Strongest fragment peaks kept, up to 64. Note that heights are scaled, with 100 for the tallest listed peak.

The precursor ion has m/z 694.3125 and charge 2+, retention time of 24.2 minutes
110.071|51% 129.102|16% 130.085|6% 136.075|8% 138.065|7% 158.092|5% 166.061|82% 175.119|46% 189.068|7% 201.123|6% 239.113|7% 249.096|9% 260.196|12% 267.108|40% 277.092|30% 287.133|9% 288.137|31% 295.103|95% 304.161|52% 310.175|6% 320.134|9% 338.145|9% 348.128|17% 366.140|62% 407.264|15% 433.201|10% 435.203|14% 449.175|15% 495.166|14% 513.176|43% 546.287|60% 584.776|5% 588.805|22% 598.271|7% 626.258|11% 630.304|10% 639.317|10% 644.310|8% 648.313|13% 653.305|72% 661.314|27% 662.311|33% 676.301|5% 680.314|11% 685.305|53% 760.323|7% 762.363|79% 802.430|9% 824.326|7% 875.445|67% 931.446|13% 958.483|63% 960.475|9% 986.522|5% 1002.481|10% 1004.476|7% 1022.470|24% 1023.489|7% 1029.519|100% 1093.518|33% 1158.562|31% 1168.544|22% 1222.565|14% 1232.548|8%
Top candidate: [Formyl]-HEAM[Oxidation]ITDLEER 90%
Elemental formula: C56H90N16O23S; Calculated monoisotopic mass: 1386.6085 Da; Precursor error: +1.4 ppm; Explained intensity: 73%; Bond coverage: 10 of 10; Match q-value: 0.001; Protein match: Myosin-9 (Myh9, Q8VDD5); Protein positions: 1025-1035; Protein's organism: Mus musculus; Measured neutral mass: 1386.610 Da
Peak labels:
175.119,y1
304.161,y2
433.201,y3
546.287,y4
661.314,y5
762.363,y6
875.445,y7
1093.518,y9
1222.565,y10
166.061,b1
295.103,b2
366.140,b3
513.176,b4
626.258,b5
158.092,y1-NH3
287.133,y2-NH3
958.483,y8-CH4SO
1004.476,y8-H2O
1029.519,y9-CH4SO
1158.562,y10-CH4SO
277.092,b2-H2O
348.128,b3-H2O
449.175,b4-CH4SO
495.166,b4-H2O
824.326,b7-H2O
138.065,a1
267.108,a2
338.145,a3
662.311,precursor-CH4SO 2+
685.305,precursor-H2O 2+
110.071,Imm-H

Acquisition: The sample was prepared from Mus musculus. The study asks how ursodeoxycholic acid lowers TGF-β1 protein via the TGR5-cAMP-PKA axis. Immunoprecipitates from HEK293T cells overexpressing TGF-β1, with or without PKA catalytic subunit (PRKACA), were analysed by LC-MS/MS. The aim was to find interacting proteins and Ser/Thr phosphorylation sites of TGF-β1. Digestion protease: trypsin. Instrument = Orbitrap Fusion Lumos; fragmentation = HCD.